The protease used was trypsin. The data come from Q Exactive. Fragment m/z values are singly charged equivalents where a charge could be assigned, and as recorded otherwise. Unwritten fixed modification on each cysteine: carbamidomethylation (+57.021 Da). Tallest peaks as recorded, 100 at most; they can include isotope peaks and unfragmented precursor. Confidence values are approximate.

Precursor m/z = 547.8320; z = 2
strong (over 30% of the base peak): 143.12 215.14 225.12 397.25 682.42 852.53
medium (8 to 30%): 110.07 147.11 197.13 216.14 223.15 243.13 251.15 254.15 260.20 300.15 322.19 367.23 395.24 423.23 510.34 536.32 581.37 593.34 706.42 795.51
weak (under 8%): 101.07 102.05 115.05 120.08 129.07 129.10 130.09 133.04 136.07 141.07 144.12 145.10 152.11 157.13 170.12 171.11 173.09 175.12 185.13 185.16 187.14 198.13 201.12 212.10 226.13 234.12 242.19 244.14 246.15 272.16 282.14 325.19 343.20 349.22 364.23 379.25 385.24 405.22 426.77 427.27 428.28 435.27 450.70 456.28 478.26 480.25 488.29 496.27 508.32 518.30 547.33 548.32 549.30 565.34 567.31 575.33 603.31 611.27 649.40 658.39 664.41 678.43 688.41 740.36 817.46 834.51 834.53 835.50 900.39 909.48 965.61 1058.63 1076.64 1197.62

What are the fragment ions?
y1 +K (147.11); y2 +I (260.20); y3 +H (397.25); y4 +L (510.34); y5 +A (581.37); y6 +T (682.42); y7 +I (795.51); y8 +G (852.53); y8²⁺ (426.77); y9 +L (965.61); b2 +EL (243.13); b3 +G (300.15); y1-H2O (129.10); y1-NH3 (130.09); y2-H2O (242.19); y3-H2O (379.25); y6-H2O (664.41); y8-H2O (834.51); y8-NH3 (835.50); b2-H2O (225.12); b3-H2O (282.14); b5-H2O (496.27); b6-H2O (567.31); b8-H2O (817.46); a1 (102.05); a2 (215.14); a3 (272.16); int. LG-CO (143.12); int. TA-CO (145.10); int. AL-CO (157.13); int. LG (171.11); int. TA (173.09); int. AL (185.13); int. LH-CO (223.15); int. LH (251.15); int. ALH (322.19); int. GITA (343.20); int. LHI (364.23); int. LGIT (385.24); int. TALH (423.23); int. ALHI (435.27); imm(H) (110.07); int. LG-CO M+1 (144.12); a2 M+1 (216.14); b2-H2O M+1 (226.13); b2 M+1 (244.14); y8²⁺ M+1 (427.27)

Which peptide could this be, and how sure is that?
ELGITALHIK
Match probability: 0.99